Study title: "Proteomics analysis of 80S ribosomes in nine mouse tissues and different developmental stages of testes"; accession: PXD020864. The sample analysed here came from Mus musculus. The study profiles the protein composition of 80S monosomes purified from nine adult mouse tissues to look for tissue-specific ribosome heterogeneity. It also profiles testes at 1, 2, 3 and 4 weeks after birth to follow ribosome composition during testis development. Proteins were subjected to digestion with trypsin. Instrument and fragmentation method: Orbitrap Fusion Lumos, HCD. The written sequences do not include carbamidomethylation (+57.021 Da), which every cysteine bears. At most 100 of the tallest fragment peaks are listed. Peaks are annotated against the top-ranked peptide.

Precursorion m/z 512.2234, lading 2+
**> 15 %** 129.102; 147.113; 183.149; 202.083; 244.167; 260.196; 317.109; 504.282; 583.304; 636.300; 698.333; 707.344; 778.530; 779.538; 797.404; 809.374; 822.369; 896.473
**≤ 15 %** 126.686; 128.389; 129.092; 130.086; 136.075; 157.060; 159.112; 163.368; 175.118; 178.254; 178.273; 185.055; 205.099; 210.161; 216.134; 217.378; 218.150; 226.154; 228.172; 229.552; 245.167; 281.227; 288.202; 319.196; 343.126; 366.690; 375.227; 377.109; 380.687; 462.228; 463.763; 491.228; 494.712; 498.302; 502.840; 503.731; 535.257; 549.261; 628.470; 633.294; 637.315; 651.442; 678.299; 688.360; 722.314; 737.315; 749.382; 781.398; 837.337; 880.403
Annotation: 147.113 is y1 +K; 260.196 is y2 +I; 375.227 is y3 +D; 535.257 is y4 +C; 636.300 is y5 +T; 707.344 is y6 +A; 822.369 is y7 +D; 202.083 is b2 +SN; 317.109 is b3 +D; 129.102 is y1-H2O; 130.086 is y1-NH3; 185.055 is b2-NH3
Sequence: SNDATCDIK
ID confidence: 99%
Formula: C39H66N12O18S | Precursor mass error: -1.6 ppm | Taxon: Mus musculus | Precursor neutral mass: 1022.432 Da | Peptide ends: one end was not made by the enzyme